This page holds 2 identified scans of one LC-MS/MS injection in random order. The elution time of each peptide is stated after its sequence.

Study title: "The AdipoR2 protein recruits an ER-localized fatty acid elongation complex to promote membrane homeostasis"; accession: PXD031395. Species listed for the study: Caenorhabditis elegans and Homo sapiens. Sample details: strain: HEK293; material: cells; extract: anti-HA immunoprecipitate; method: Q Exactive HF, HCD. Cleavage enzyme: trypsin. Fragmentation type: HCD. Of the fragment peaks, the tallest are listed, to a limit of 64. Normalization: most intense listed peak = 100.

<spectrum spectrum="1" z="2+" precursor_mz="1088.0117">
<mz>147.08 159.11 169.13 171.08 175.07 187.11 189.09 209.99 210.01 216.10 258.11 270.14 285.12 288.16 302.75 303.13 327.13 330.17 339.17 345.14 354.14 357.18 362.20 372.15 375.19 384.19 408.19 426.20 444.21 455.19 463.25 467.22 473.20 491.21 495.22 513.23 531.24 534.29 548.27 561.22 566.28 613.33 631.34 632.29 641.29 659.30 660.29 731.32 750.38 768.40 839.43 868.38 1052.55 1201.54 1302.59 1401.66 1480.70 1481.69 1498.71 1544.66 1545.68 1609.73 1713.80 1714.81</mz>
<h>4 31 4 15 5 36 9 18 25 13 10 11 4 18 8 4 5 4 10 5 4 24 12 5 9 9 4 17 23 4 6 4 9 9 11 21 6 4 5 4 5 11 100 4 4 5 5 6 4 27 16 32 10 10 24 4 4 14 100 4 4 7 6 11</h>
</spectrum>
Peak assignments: y3 +NTK 362.20, y4 +T 463.25, y5 +A 534.29, y6 +P 631.34, y7 +H 768.40, y8 +A 839.43, y10 +NV 1052.55, y11 +C[Methylthio] 1201.54, y12 +T 1302.59, y13 +V 1401.66, y14 +P 1498.71, y16 +SQ 1713.80, b2 +SV 187.11, b3 +T 288.16, b4 +S 375.19, y6-H2O 613.33, y14-H2O 1480.70, y14-NH3 1481.69, y15-NH3 1609.73, b3-H2O 270.14, b4-H2O 357.18, b5-H2O 444.21, b6-H2O 531.24, b7-H2O 659.30, b7-NH3 660.29, a2 159.11, internal SS-CO 147.08, internal TS-H2O 171.08, internal SS 175.07, internal TS 189.09, internal SQ 216.10, internal SSQ-H2O 285.12, internal SSQ 303.13, internal PATN 384.19, internal PVTC[Methylthio]N 561.22, y16 isotope 1714.81
Sequence: SVTSSSQPVTC[Methylthio]NVAHPATNTK, almost certain, 99%
RT: 23.9 min

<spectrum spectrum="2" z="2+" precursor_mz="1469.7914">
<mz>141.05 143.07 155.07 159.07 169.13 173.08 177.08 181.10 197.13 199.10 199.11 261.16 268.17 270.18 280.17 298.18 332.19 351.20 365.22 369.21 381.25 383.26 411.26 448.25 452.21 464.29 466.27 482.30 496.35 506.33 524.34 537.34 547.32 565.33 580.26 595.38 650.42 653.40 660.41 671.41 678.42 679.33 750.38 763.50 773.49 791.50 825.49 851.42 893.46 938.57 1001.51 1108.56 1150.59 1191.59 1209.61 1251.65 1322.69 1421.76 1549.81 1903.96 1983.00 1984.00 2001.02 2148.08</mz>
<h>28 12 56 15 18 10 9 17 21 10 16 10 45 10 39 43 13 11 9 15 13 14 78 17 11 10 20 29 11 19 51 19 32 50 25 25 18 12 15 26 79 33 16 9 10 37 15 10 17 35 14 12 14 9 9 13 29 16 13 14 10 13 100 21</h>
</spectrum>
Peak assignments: y2 +NK 261.16, y3 +A 332.19, y5 +C[Methylthio]V 580.26, y6 +V 679.33, y8 +TI 893.46, y11 +GTV 1150.59, y12 +T 1251.65, y13 +A 1322.69, y14 +V 1421.76, y15 +Q 1549.81, y19 1903.96, y20 +P 2001.02, y21 +F 2148.08, b2 +PV 197.13, b3 +A 268.17, b4 +P 365.22, b5 +T 466.27, b6 +V 565.33, b7 +L 678.42, b8 +I 791.50, b9 +F 938.57, y20-H2O 1983.00, y20-NH3 1984.00, b5-H2O 448.25, b6-H2O 547.32, b7-H2O 660.41, b8-H2O 773.49, a2 169.13, a6 537.34, a7 650.42, a8 763.50, internal PT-H2O 181.10, internal PT 199.11, internal PTV-H2O 280.17, internal PTV 298.18, internal VAPT 369.21, internal PTVL 411.26, internal PPAAD 452.21, internal PTVLI 524.34, internal PTVLIF 671.41
Sequence: PVAPTVLIFPPAADQVATGTVTIVC[Methylthio]VANK, almost certain, 98%
RT: 56.1 min